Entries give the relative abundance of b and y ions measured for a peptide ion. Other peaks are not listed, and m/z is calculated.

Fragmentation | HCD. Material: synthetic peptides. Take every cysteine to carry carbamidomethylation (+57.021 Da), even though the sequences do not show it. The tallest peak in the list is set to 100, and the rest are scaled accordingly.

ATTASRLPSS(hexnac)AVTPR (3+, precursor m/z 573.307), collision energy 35
mass=173.092;height=23 = b2
mass=175.119;height=5 = y1
mass=272.172;height=11 = y2
mass=373.219;height=3 = y3
mass=543.325;height=3 = y5
mass=687.373;height=27 = y11++
mass=722.891;height=45 = y12++
mass=773.415;height=100 = y13++
mass=823.939;height=4 = y14++
mass=833.436;height=5 = y6
mass=920.468;height=5 = y7
mass=1017.521;height=11 = y8

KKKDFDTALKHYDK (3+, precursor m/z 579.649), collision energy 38
mass=129.102;height=100 = b2++
mass=147.113;height=32 = y1
mass=257.197;height=11 = b2
mass=262.140;height=14 = y2
mass=385.292;height=2 = b3
mass=402.224;height=5 = y6++
mass=425.203;height=17 = y3
mass=437.743;height=3 = y7++
mass=467.753;height=4 = b8++
mass=488.267;height=9 = y8++
mass=500.319;height=2 = b4
mass=562.262;height=31 = y4
mass=647.388;height=3 = b5
mass=676.828;height=3 = y11++
mass=690.357;height=13 = y5
mass=740.875;height=9 = y12++
mass=762.414;height=5 = b6
mass=795.917;height=4 = b13++
mass=803.441;height=14 = y6
mass=804.923;height=8 = y13++
mass=874.478;height=8 = y7
mass=934.499;height=5 = b8
mass=975.526;height=6 = y8
mass=1047.583;height=3 = b9
mass=1090.553;height=3 = y9
mass=1352.648;height=3 = y11

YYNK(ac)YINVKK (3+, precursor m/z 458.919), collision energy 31
mass=147.113;height=35 = y1
mass=244.663;height=2 = y4++
mass=275.208;height=59 = y2
mass=301.205;height=6 = y5++
mass=306.145;height=6 = b4++
mass=327.134;height=28 = b2
mass=374.276;height=29 = y3
mass=441.177;height=16 = b3
mass=467.790;height=32 = y7++
mass=488.319;height=100 = y4
mass=524.811;height=49 = y8++
mass=601.403;height=64 = y5
mass=606.343;height=36 = y9++
mass=611.282;height=61 = b4
mass=764.466;height=93 = y6
mass=774.346;height=7 = b5
mass=934.572;height=35 = y7
mass=1048.615;height=9 = y8

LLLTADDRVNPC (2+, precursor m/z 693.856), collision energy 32
mass=179.048;height=12 = y1
mass=227.175;height=100 = b2
mass=276.101;height=75 = y2
mass=340.259;height=10 = b3
mass=390.144;height=5 = y3
mass=441.307;height=5 = b4
mass=512.344;height=1 = b5
mass=524.230;height=2 = y9++
mass=580.772;height=2 = y10++
mass=645.314;height=10 = y5
mass=760.341;height=44 = y6
mass=875.368;height=53 = y7
mass=898.499;height=3 = b8
mass=946.405;height=61 = y8
mass=997.568;height=2 = b9
mass=1047.452;height=81 = y9
mass=1111.611;height=23 = b10
mass=1160.536;height=47 = y10
mass=1273.620;height=3 = y11

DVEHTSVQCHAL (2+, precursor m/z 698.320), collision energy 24
mass=203.139;height=2 = y2
mass=215.103;height=12 = b2
mass=340.198;height=11 = y3
mass=344.145;height=4 = b3
mass=481.204;height=20 = b4
mass=500.229;height=11 = y4
mass=526.751;height=39 = y9++
mass=528.724;height=2 = b9++
mass=582.252;height=32 = b5
mass=591.272;height=41 = y10++
mass=597.254;height=63 = b10++
mass=628.287;height=13 = y5
mass=632.772;height=100 = b11++
mass=640.806;height=12 = y11++
mass=669.284;height=5 = b6
mass=727.356;height=5 = y6
mass=768.352;height=6 = b7
mass=814.388;height=21 = y7
mass=896.411;height=8 = b8
mass=915.435;height=25 = y8
mass=1052.494;height=8 = y9
mass=1056.442;height=11 = b9

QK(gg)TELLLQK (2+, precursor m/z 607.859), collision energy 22
mass=147.113;height=24 = y1
mass=275.171;height=39 = y2
mass=371.204;height=20 = b2
mass=388.255;height=47 = y3
mass=470.777;height=6 = b7++
mass=472.251;height=6 = b3
mass=501.340;height=35 = y4
mass=543.830;height=9 = y8++
mass=601.294;height=7 = b4
mass=614.424;height=25 = y5
mass=743.466;height=23 = y6
mass=827.462;height=10 = b6
mass=844.514;height=100 = y7
mass=940.546;height=15 = b7
mass=1068.605;height=11 = b8

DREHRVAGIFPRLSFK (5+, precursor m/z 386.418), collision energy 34
mass=147.113;height=19 = y1
mass=232.117;height=5 = b5+++
mass=249.822;height=2 = y6+++
mass=265.140;height=2 = b6+++
mass=272.135;height=3 = b2
mass=288.819;height=2 = b7+++
mass=294.181;height=4 = y2
mass=307.827;height=2 = b8+++
mass=325.703;height=1 = y5++
mass=347.673;height=18 = b5++
mass=374.229;height=66 = y6++
mass=381.213;height=3 = y3
mass=397.207;height=3 = b6++
mass=401.178;height=3 = b3
mass=432.725;height=9 = b7++
mass=447.763;height=23 = y7++
mass=461.236;height=100 = b8++
mass=464.282;height=1 = y12+++
mass=478.929;height=5 = b12+++
mass=494.297;height=2 = y4
mass=517.778;height=26 = b9++
mass=538.237;height=1 = b4
mass=545.634;height=3 = b14+++
mass=591.312;height=2 = b10++
mass=747.451;height=6 = y6

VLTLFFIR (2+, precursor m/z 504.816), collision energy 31
mass=175.119;height=7 = y1
mass=213.160;height=25 = b2
mass=288.203;height=3 = y2
mass=314.207;height=7 = b3
mass=435.271;height=11 = y3
mass=582.340;height=42 = y4
mass=695.424;height=23 = y5
mass=796.472;height=100 = y6
mass=909.556;height=12 = y7

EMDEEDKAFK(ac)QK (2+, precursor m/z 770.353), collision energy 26
mass=147.113;height=25 = y1
mass=261.090;height=7 = b2
mass=275.171;height=34 = y2
mass=376.117;height=6 = b3
mass=445.277;height=40 = y3
mass=453.756;height=6 = y7++
mass=505.160;height=7 = b4
mass=518.277;height=15 = y8++
mass=582.798;height=53 = y9++
mass=592.345;height=42 = y4
mass=634.202;height=6 = b5
mass=640.312;height=100 = y10++
mass=663.382;height=60 = y5
mass=697.301;height=6 = b11++
mass=705.832;height=51 = y11++
mass=749.229;height=18 = b6
mass=791.477;height=46 = y6
mass=877.324;height=5 = b7
mass=906.504;height=51 = y7
mass=948.362;height=21 = b8
mass=1035.547;height=37 = y8
mass=1095.430;height=21 = b9
mass=1164.589;height=16 = y9
mass=1265.535;height=29 = b10
mass=1279.616;height=44 = y10
mass=1393.594;height=19 = b11

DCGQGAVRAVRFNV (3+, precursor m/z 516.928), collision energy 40
mass=118.086;height=10 = y1
mass=232.129;height=2 = y2
mass=276.065;height=11 = b2
mass=333.086;height=2 = b3
mass=431.256;height=5 = y7++
mass=480.791;height=6 = y8++
mass=516.309;height=21 = y9++
mass=535.299;height=5 = y4
mass=544.820;height=35 = y10++
mass=608.849;height=18 = y11++
mass=634.367;height=4 = y5
mass=637.360;height=100 = y12++
mass=659.328;height=1 = b12++
mass=705.404;height=10 = y6
mass=717.375;height=4 = y13++